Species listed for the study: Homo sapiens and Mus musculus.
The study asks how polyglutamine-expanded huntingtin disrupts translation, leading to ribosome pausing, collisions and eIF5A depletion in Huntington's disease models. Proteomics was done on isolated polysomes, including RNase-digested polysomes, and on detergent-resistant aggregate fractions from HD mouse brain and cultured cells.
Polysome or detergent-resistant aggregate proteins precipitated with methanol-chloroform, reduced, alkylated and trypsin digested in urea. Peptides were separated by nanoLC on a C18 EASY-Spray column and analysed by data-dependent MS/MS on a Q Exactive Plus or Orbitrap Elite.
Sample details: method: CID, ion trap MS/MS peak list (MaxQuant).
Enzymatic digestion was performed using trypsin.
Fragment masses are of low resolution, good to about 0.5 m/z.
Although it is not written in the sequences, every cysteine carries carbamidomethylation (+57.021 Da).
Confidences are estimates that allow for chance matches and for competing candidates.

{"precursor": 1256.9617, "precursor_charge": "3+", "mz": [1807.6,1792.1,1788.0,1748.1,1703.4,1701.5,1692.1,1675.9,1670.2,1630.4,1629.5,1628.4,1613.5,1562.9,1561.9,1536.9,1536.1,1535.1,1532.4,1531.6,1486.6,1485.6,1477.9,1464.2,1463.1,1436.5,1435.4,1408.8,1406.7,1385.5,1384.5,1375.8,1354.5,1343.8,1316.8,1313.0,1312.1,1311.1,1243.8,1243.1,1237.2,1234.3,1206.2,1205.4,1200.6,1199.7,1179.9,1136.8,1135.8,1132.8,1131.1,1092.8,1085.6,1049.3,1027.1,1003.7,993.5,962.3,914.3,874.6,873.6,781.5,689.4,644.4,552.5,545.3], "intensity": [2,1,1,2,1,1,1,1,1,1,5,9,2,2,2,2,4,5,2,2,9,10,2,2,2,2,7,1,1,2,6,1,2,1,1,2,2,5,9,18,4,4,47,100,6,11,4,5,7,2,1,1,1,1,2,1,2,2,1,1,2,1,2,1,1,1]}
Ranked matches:
1. (carb)-IPNFWVTTFVNHPQVSALLGEEDEEALHYLTR [unlikely, 35%]
Marked peaks: y5 689.4, y20++ 1135.8, y31+++ 1205.4, y26++ 1485.6, y27++ 1535.1, y13 1561.9, y13 isotope 1562.9